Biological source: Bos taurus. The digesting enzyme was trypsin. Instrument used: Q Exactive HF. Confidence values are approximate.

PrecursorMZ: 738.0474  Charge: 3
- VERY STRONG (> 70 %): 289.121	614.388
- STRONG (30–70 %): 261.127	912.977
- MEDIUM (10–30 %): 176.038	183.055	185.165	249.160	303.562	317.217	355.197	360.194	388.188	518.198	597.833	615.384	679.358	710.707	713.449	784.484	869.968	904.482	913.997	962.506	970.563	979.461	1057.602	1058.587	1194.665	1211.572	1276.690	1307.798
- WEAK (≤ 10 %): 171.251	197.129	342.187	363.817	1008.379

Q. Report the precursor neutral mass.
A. 2211.120 Da = 3 × (m/z − 1.00728).

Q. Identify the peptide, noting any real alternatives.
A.
* [Formyl]-M[Oxidation]LVSSEDVLHSWAVPSLGLK, probability 90%

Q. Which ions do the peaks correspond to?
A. b(2) = 289.12 | y(6) = 614.39 | y(17)(2+) = 912.98 | a(2) = 261.13 | y(10) = 1057.60 | b(3) = 388.19 | y(8) = 784.48 | b(1) = 176.04 | a(3) = 360.19 | y(11)(2+) = 597.83 | y(3) = 317.22 | y(11) = 1194.67 | y(9) = 970.56 | y(18)(2+) = 962.51 | internal AVPS = 355.20 | y(17)-NH3(2+) = 904.48 | y(7) = 713.45 | internal VP = 197.13

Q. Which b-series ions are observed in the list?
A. b1, b2 and b3.